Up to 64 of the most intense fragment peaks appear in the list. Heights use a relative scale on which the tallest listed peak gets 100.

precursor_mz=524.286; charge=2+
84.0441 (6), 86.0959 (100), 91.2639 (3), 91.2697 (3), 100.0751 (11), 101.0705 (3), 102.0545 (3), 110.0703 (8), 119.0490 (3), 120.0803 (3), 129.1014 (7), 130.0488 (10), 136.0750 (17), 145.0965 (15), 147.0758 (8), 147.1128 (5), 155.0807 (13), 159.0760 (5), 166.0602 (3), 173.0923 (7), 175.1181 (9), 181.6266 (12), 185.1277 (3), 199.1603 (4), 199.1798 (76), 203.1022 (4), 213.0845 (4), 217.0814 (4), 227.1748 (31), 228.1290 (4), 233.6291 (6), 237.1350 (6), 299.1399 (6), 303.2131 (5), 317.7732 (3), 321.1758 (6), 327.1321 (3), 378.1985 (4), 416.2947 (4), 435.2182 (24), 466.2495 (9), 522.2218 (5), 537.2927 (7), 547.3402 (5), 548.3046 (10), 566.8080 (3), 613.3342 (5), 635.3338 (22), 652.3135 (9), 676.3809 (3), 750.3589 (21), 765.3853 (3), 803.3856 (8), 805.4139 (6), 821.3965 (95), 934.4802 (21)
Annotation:
| m/z | ion |
|---|---|
| 147.11 | y1 +K |
| 321.18 | y3 +SS |
| 378.20 | y4 +G |
| 435.22 | y5 +G |
| 548.30 | y6 +L |
| 635.33 | y7 +S |
| 750.36 | y8 +D |
| 821.40 | y9 +A |
| 934.48 | y10 +L |
| 227.17 | b2 +IL |
| 129.10 | y1-H2O |
| 803.39 | y9-H2O |
| 199.18 | a2 |
| 185.13 | internal LA |
| 86.10 | L/I immonium |
Top hit: ILADSLGGSSK
Estimated confidence: very strong
Alternative assignments: none in contention
Chemical formula: C44H78N12O17
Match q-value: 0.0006

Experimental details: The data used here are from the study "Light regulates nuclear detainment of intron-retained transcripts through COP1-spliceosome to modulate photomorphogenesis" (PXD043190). Sample source (organism): Arabidopsis thaliana. Sample conditions: genotype: DCS1 overexpression (YFP tag); treatment: immunoprecipitation bait DCS1 (YFP tag). Proteins were subjected to digestion with trypsin. Instrument and fragmentation method: Orbitrap Fusion, HCD.